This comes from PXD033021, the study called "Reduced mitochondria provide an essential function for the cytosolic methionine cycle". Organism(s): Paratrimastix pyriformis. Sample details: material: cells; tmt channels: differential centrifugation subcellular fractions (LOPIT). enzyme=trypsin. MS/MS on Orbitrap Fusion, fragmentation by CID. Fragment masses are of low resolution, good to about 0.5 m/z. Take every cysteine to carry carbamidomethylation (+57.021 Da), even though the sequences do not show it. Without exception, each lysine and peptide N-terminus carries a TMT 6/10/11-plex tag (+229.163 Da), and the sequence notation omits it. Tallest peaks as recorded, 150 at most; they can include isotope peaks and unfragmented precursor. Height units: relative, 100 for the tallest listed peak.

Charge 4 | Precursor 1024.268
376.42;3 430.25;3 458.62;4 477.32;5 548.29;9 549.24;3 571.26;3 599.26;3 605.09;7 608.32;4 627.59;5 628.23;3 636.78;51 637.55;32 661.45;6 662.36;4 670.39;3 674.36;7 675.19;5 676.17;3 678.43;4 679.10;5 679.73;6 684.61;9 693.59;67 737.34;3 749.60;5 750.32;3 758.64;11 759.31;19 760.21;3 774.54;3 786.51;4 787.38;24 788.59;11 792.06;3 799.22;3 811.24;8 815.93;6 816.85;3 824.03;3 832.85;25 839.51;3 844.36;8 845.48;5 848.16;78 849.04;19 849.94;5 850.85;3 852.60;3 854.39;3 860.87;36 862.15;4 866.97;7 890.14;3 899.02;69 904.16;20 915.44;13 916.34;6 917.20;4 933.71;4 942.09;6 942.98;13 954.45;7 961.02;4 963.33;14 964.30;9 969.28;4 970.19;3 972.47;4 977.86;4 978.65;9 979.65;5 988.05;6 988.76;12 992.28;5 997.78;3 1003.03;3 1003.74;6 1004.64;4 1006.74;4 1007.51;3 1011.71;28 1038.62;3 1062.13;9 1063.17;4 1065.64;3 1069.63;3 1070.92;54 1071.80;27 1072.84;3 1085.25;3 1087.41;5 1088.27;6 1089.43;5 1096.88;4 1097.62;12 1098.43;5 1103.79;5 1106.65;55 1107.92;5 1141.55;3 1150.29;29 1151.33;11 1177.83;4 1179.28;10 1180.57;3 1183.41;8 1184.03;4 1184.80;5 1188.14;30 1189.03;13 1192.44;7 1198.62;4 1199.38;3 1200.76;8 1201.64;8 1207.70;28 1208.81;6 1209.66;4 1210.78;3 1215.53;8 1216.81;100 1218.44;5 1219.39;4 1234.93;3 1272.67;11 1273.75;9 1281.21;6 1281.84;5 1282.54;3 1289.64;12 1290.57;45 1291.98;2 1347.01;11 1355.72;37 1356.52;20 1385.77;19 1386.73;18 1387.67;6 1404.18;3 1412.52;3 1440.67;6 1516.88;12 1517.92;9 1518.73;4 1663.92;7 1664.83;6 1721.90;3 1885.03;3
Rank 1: AEEDIGAGDQGIMFGYATNETPELM[Oxidation]PLSHLLATK
Match probability: 99%
Chemical formula: C174[13C]8H287N41[15N]2O59S2
Calculated mass: 4093.0430 Da
Backbone bonds with an ion: 21 of 33
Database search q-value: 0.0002
Protein match: S-adenosylmethionine synthase (PAPYR_3833, A0ABQ8UNS9)
Position in protein: 117-150
Measured neutral mass: 4093.043 Da
Explained peaks: 848.16 -> y13++, 693.59 -> b12++, 1070.92 -> y17++, 636.78 -> b11++, 1355.72 -> y10, 1150.29 -> b20++, 787.38 -> b5, 904.16 -> y22+++, 1385.77 -> b12, 759.31 -> a5 or b13++, 1386.73 -> b12 M+1, 963.33 -> y15++, 915.44 -> b7, 1289.64 -> y21++, 1516.88 -> b13, 1272.67 -> b11, 1273.75 -> b11 M+1, 548.29 -> y3, 1517.92 -> b13 M+1, 811.24 -> y20+++, 844.36 -> b6, 1215.53 -> b10, 674.36 -> b4, 916.34 -> b7 M+1, 661.45 -> y4, 1087.41 -> b9, 845.48 -> b6 M+1, 477.32 -> y2, 972.47 -> b8, 430.25 -> b2, 774.54 -> y5, 549.24 -> y3 M+1